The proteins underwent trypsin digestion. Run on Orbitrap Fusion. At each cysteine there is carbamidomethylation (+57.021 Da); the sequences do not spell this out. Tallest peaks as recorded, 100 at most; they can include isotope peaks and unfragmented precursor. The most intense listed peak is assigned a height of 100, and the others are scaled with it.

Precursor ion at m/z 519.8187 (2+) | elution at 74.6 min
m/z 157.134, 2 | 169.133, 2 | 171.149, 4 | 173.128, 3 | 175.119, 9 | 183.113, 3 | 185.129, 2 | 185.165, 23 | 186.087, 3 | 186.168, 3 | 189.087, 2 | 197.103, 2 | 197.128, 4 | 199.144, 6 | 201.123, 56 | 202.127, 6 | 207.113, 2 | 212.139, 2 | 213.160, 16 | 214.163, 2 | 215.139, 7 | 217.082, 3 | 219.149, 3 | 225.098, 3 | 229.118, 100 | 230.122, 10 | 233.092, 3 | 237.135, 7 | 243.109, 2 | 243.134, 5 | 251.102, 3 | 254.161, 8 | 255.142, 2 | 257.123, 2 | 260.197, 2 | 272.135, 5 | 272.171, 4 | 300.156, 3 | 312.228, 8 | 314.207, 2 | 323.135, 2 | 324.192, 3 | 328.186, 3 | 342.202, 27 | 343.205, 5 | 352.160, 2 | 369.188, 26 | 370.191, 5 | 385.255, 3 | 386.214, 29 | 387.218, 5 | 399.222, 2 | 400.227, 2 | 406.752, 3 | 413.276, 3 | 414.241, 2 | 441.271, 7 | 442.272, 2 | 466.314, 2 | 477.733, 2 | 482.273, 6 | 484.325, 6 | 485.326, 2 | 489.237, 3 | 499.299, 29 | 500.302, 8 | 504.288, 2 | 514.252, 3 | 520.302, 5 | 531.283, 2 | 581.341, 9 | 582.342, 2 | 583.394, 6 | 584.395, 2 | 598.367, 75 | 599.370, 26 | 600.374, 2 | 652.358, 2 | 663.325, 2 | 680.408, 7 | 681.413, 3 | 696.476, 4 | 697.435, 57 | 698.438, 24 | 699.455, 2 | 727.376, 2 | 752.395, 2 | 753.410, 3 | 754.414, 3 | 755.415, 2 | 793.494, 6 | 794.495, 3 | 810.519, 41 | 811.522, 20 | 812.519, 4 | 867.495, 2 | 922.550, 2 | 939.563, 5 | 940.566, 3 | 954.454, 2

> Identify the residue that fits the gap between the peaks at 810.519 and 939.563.
Gap 129.044: glutamate (E), residue mass 129.043.

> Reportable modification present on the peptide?
None.

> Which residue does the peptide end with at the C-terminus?
N (asparagine).

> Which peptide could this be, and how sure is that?
VEIVVIPRN
How sure: firm

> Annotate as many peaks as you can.
VV-CO internal = 171.149; IV-CO internal = 185.165; IV-CO internal isotope = 186.168; VV internal = 199.144; a2 = 201.123; a2 isotope = 202.127; IV internal = 213.160; IV internal isotope = 214.163; EI-CO internal = 215.139; b2 = 229.118; b2 isotope = 230.122; EI internal = 243.134; PR internal = 254.161; y2-NH3 = 272.135; IVV internal = 312.228; a3 = 314.207; b3-H2O = 324.192; b3 = 342.202; b3 isotope = 343.205; y3-NH3 = 369.188; y3-NH3 isotope = 370.191; y3 = 386.214; y3 isotope = 387.218; a4 = 413.276; b4 = 441.271; b4 isotope = 442.272; VIPR internal = 466.314; y4-NH3 = 482.273; y4 = 499.299; y4 isotope = 500.302; y5-NH3 = 581.341; y5-NH3 isotope = 582.342; y5 = 598.367; y5 isotope = 599.370; y5 2nd isotope = 600.374; y6-NH3 = 680.408; y6-NH3 isotope = 681.413; y6 = 697.435; y6 isotope = 698.438; y7-NH3 = 793.494; y7-NH3 isotope = 794.495; y7 = 810.519; y7 isotope = 811.522; y7 2nd isotope = 812.519; y8 = 939.563; y8 isotope = 940.566

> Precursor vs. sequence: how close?
The calculated m/z comes out at 519.8189, for an error of -0.5 ppm.